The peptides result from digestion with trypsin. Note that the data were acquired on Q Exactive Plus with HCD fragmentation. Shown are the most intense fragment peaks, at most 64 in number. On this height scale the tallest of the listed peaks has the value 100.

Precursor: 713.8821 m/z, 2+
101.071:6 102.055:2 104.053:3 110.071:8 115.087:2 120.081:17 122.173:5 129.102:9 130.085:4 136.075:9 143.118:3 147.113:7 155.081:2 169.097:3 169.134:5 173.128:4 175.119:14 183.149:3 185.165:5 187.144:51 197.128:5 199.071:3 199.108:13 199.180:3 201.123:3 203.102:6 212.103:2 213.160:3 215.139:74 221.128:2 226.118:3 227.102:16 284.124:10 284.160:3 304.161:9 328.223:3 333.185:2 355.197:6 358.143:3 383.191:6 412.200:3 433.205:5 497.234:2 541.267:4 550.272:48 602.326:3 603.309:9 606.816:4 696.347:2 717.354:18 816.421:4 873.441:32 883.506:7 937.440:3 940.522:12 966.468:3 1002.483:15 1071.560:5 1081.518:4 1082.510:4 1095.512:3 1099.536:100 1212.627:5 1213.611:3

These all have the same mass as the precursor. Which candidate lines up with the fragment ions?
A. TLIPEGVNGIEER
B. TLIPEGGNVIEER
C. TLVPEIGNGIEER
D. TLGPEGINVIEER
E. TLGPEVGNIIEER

Option A. Number of matched b and y ions: 14 for A, 12 for B, 8 for C, 6 for D and 6 for E.

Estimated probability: 99%
Assignments:
* 102.055 = immonium E
* 175.119 = y(1)
* 187.144 = a(2)
* 197.128 = b(2)-H2O
* 199.108 = int(PE-CO)
* 215.139 = b(2)
* 227.102 = int(PE)
* 284.124 = int(PEG)
* 304.161 = y(2)
* 328.223 = b(3)
* 383.191 = int(PEGV)
* 433.205 = y(3)
* 497.234 = int(PEGVN)
* 541.267 = y(10)-H2O 2+
* 550.272 = y(10) 2+
* 603.309 = y(5)
* 606.816 = y(11) 2+
* 717.354 = y(6)
* 816.421 = y(7)
* 873.441 = y(8)
* 1002.483 = y(9)
* 1081.518 = y(10)-H2O
* 1082.510 = y(10)-NH3
* 1099.536 = y(10)
* 1212.627 = y(11)